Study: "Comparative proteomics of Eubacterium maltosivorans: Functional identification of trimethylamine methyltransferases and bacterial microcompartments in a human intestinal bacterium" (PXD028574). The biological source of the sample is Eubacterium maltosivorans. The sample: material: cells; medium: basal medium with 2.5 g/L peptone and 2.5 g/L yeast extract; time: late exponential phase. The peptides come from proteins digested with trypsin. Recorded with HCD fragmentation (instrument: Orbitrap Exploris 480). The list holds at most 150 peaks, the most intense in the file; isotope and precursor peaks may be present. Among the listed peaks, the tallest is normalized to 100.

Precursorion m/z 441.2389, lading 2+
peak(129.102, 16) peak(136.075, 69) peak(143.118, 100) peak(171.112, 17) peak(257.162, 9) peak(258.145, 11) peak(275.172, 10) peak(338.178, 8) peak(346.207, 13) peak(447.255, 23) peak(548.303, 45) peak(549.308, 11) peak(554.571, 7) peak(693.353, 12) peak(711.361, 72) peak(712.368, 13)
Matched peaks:
mz,ion
275.17,y2 +QK
346.21,y3 +A
447.26,y4 +T
548.30,y5 +T
711.36,y6 +Y
171.11,b2 +GL
129.10,y1-H2O
257.16,y2-H2O
258.15,y2-NH3
693.35,y6-H2O
143.12,a2
136.08,immonium Y
549.31,y5 M+1
712.37,y6 M+1
Hits:
1) GLYTTAQK (very high)
Formula: C39H64N10O13 | Calculated monoisotopic mass: 880.4654 Da | Error: -2.5 ppm | Intensity explained: 97% | Protein's organism: Eubacterium maltosivorans